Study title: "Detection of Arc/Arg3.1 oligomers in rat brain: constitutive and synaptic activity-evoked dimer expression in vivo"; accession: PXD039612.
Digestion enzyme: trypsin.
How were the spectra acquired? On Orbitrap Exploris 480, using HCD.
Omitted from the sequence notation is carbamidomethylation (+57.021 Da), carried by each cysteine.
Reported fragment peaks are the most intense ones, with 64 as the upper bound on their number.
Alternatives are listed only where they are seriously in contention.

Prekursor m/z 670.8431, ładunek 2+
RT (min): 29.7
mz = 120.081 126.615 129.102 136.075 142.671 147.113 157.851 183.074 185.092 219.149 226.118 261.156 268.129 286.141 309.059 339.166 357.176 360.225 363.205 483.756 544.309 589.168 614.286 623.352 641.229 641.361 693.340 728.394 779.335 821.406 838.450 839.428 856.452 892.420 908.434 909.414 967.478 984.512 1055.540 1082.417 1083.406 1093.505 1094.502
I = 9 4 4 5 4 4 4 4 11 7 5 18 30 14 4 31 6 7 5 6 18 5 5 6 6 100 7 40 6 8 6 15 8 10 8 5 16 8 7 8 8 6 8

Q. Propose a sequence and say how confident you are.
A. [+42.0106]-AATAQQSPPSVGGK
Chance of being right: 99%

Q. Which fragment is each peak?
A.
mz,ion
129.10,y1-H2O
147.11,y1
185.09,b2
261.16,y3
268.13,b3-H2O
286.14,b3
339.17,b4-H2O
357.18,b4
360.23,y4
483.76,y10-H2O²⁺
544.31,y6
623.35,y7-H2O
641.36,y7
728.39,y8
839.43,y9-NH3
856.45,y9
967.48,y10-NH3
984.51,y10
1055.54,y11

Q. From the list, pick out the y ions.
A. y1, y3, y4, y6, y7, y8, y9, y10 and y11.